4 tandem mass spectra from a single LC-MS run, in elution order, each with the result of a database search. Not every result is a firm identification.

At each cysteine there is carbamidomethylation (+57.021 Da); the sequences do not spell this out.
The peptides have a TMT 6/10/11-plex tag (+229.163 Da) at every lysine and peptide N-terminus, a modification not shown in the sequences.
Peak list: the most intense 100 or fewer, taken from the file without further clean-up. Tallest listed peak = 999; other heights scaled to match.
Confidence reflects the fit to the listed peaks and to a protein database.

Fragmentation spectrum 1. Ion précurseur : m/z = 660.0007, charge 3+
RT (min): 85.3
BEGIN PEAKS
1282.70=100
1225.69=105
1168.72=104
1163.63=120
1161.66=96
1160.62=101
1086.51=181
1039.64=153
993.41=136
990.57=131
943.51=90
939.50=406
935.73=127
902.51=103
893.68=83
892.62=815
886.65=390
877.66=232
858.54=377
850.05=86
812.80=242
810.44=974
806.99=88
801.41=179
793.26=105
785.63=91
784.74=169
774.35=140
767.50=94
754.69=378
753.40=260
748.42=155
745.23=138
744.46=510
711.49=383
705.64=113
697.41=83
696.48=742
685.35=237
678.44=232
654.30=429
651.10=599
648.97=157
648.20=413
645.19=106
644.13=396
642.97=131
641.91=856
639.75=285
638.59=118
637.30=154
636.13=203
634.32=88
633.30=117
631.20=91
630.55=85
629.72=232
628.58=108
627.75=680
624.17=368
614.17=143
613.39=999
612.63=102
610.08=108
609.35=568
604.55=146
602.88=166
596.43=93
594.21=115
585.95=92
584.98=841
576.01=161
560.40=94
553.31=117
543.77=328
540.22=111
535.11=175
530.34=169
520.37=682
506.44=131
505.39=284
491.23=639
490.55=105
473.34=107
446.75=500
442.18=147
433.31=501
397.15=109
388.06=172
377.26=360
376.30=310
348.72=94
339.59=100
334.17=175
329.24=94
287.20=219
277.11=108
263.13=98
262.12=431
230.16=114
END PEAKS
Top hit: GPPQSPVFEGVYNN[Deamidated]SR, probability 90%; GPPQSPVFEGVYN[Deamidated]NSR, probability 5%
Calculated mass: 1976.9795 Da; Precursor mass error: +0.4 ppm; Protein: Ataxin-2-like protein (ATXN2L, Q8WWM7); Position in protein: 107-122
Fragment annotation under the best match: 262.12 (y2+), 287.20 (b1+), 377.26 (y3+), 491.23 (y4+), 520.37 (b8++), 543.77 (y9++), 576.01 (b9-H2O++), 584.98 (b9++), 604.55 (b10-H2O++), 609.35 (b4+), 613.39 (b10++), 641.91 (y11++), 654.30 (y5+), 678.44 (b5-H2O+), 685.35 (y12++), 696.48 (b5+), 697.41 (b5+ M+1), 744.46 (b12++), 753.40 (y6+), 801.41 (b13++), 810.44 (y7+), 892.62 (b7+), 893.68 (b7+ M+1), 902.51 (b15++), 939.50 (y8+), 1039.64 (b8+), 1086.51 (y9+), 1168.72 (b9+), 1225.69 (b10+), 1282.70 (y11+)

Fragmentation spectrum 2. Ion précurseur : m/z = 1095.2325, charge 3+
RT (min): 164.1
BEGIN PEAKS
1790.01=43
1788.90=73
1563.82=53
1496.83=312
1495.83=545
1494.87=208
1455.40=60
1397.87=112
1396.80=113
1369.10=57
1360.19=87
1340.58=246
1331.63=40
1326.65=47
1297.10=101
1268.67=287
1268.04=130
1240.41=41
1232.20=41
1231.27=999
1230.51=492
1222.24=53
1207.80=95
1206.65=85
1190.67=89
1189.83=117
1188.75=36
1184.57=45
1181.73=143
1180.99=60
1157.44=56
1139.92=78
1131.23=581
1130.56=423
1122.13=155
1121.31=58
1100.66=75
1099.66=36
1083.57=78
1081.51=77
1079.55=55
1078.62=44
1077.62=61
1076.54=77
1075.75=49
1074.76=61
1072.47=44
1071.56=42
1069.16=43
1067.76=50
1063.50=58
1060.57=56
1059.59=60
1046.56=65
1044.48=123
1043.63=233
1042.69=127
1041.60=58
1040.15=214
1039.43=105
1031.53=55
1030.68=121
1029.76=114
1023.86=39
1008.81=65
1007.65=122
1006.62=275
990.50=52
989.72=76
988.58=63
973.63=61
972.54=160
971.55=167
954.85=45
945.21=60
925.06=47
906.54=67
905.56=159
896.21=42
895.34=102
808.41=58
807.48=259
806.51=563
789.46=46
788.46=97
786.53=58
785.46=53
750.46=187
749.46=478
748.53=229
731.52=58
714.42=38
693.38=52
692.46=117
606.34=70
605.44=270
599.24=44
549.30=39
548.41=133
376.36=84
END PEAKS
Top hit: N[Deamidated]GVVDAWAGPAQVPEEGAVTVTVGGSGGDK, probability 60%
Fragment annotation: 376.36 (y1+), 548.41 (y3+), 549.30 (y3+ M+1), 605.44 (y4+), 606.34 (y4+ M+1), 692.46 (y5+), 693.38 (y5+ M+1), 731.52 (y6-H2O+), 748.53 (b13++), 749.46 (y6+), 750.46 (y6+ M+1), 786.53 (b6+), 788.46 (y7-H2O+), 806.51 (y7+), 807.48 (y7+ M+1), 895.34 (y17++), 905.56 (y8+), 906.54 (y8+ M+1), 988.58 (y9-H2O+), 1006.62 (y9+), 1007.65 (y9+ M+1), 1030.68 (b19-H2O++), 1039.43 (b19++), 1043.63 (b8+), 1044.48 (b8+ M+1), 1100.66 (b9+), 1121.31 (y22++), 1130.56 (b21-H2O++), 1188.75 (y11-H2O+), 1206.65 (y11+), 1230.51 (b23-H2O++), 1268.04 (b24++), 1268.67 (b11+), 1297.10 (b25++), 1340.58 (b26++), 1396.80 (b12+), 1397.87 (b12+ M+1), 1495.83 (b13+), 1496.83 (b13+ M+1), 1788.90 (y17+), 1790.01 (y17+ M+1)

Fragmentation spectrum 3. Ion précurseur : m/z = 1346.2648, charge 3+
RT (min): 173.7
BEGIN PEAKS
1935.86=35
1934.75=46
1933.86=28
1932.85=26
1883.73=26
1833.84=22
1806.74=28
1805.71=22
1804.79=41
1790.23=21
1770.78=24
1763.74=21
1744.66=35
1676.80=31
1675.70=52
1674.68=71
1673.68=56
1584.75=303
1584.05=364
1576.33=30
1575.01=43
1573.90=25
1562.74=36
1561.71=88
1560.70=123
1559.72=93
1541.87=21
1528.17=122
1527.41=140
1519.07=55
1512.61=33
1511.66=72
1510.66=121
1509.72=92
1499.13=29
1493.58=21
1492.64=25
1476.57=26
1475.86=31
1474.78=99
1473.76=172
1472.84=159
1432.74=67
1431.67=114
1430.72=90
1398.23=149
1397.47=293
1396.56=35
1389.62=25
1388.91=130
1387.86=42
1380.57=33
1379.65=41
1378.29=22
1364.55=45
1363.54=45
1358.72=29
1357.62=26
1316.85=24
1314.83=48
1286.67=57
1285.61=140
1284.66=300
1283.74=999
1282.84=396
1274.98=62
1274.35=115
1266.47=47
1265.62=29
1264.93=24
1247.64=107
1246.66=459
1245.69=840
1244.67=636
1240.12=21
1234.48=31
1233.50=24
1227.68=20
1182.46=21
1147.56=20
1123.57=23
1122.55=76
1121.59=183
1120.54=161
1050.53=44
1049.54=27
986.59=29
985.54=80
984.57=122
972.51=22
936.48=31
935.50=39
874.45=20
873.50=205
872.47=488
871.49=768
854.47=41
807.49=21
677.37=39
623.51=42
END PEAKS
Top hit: ANFDEEN[Deamidated]AYFEDEEEDSSNVDLPYIPAENSPTR, probability 35%; ANFDEENAYFEDEEEDSSNVDLPYIPAENSPTR with an M+1 precursor, probability 30%; AN[Deamidated]FDEENAYFEDEEEDSSNVDLPYIPAENSPTR, probability 20%
Protein: ATP-dependent RNA helicase DDX42 (DDX42, Q86XP3); Position in protein: 67-99
Fragment annotation under the best match: 677.37 (b4+), 854.47 (y8-NH3+), 871.49 (y8+), 872.47 (y8+ M+1), 935.50 (b6+), 984.57 (y9+), 985.54 (y9+ M+1), 1050.53 (b7+), 1121.59 (b8+), 1122.55 (b8+ M+1), 1147.56 (y10+), 1227.68 (y11-NH3+), 1233.50 (b19++), 1244.67 (y11+), 1274.35 (b20-H2O++), 1282.84 (b20++), 1397.47 (b22++), 1431.67 (b10+), 1432.74 (b10+ M+1), 1472.84 (y13+), 1473.76 (y13+ M+1), 1527.41 (b24++), 1560.70 (b11+), 1561.71 (b11+ M+1), 1584.05 (b25++), 1804.79 (b13+), 1805.71 (b13+ M+1)

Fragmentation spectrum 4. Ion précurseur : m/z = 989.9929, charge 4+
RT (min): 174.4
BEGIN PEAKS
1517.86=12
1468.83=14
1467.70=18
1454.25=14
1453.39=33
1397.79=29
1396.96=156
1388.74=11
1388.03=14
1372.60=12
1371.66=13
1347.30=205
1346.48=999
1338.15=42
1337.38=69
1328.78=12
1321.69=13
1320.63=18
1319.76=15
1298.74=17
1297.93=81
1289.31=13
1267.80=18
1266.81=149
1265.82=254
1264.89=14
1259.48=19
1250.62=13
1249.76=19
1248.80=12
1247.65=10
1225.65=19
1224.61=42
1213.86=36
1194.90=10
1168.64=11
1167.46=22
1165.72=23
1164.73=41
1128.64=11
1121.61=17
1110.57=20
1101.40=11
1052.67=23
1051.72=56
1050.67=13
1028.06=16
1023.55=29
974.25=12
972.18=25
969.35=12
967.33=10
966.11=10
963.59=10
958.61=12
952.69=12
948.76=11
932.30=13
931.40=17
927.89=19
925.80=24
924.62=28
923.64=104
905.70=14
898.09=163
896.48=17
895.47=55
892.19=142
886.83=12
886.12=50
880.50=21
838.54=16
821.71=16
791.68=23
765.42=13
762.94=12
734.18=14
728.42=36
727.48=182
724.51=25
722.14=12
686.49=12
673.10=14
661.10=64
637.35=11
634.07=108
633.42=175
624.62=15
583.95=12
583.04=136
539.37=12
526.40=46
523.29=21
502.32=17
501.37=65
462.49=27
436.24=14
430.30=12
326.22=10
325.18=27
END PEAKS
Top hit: SLAPEPVQITPPAPSAQQSWAQAFGGSQGNSNSSSSR with an M+1 precursor, probability 90%
Calculated mass: 3954.9299 Da; Protein: Bridge-like lipid transfer protein family member 3A (BLTP3A, Q6BDS2); Position in protein: 273-309
Fragment annotation: 501.37 (b3+), 502.32 (b3+ M+1), 523.29 (y5+), 526.40 (b8++), 583.04 (b9++), 633.42 (b10++), 724.51 (y7+), 727.48 (b5+), 728.42 (b5+ M+1), 895.47 (y9+), 896.48 (y9+ M+1), 923.64 (b7+), 924.62 (b7+ M+1), 1023.55 (y10+), 1051.72 (b8+), 1052.67 (b8+ M+1), 1164.73 (b9+), 1165.72 (b9+ M+1), 1167.46 (y12+), 1168.64 (y12+ M+1), 1213.86 (y24++), 1224.61 (y13+), 1225.65 (y13+ M+1), 1265.82 (b10+), 1266.81 (b10+ M+1), 1297.93 (y26++), 1337.38 (y27-H2O++), 1346.48 (y27++), 1396.96 (y28++), 1453.39 (y29++)

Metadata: The sample under study is from Homo sapiens. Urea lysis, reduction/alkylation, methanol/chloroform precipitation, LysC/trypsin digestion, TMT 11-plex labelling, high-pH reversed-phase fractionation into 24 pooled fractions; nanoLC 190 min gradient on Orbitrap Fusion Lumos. The sample: run type: fraction series; strain: Jurkat; material: cells; health: T-cell acute lymphoblastic leukemia cell line; time: 4 hours; tmt channels: vehicle (DMSO) x3, ALV1 1 µM, ALV2 1 µM; fraction: 23. The protein sample was treated with trypsin for digestion. Which instrument and fragmentation? Orbitrap Fusion Lumos and CID. Expect fragment mass errors of up to 0.5 m/z.